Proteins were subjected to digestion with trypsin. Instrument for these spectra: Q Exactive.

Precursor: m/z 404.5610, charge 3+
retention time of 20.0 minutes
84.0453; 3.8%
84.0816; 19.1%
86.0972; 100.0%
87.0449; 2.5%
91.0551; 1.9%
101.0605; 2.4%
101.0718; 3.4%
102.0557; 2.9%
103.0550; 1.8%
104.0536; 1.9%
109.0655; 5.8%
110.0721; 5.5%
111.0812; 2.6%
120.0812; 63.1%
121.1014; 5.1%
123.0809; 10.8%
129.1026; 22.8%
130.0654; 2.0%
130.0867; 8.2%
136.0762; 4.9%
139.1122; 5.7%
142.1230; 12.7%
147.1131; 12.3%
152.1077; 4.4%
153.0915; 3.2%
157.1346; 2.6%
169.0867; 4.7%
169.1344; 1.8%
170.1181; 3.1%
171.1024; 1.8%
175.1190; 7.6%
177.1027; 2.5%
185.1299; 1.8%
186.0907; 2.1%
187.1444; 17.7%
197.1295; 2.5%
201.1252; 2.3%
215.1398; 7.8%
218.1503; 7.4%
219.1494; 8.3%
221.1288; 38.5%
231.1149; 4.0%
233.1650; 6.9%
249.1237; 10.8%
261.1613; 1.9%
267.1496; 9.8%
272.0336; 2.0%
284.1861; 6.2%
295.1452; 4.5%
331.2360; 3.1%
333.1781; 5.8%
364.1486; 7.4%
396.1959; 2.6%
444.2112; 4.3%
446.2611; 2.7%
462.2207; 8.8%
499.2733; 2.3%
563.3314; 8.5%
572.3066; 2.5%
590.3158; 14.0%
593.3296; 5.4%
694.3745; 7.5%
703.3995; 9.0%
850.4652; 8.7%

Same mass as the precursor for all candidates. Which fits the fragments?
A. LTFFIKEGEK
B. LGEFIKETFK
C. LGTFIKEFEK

(A)
The counts of b and y ions that match are 8 for A, 1 for B and 1 for C.

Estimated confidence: 99%
Fragment ions:
ion	m/z
y1+	147.11
y3+	333.18
y4+	462.22
y5+	590.32
y6+	703.40
y7+	850.47
y8++	499.27
b2+	215.14
y1-H2O+	129.10
y1-NH3+	130.09
y4-H2O+	444.21
y5-H2O+	572.31
b2-H2O+	197.13
a2+	187.14
int(TF-CO)	221.13
int(TF-H2O)	231.11
int(FI-CO)	233.17
int(TF)	249.12
int(FI)	261.16
int(FF-CO)	267.15
int(FF)	295.15
int(TFF)	396.20
imm(E-H2O)	84.05
imm(K-NH3)	84.08
imm(L/I)	86.10
imm(E)	102.06
imm(F)	120.08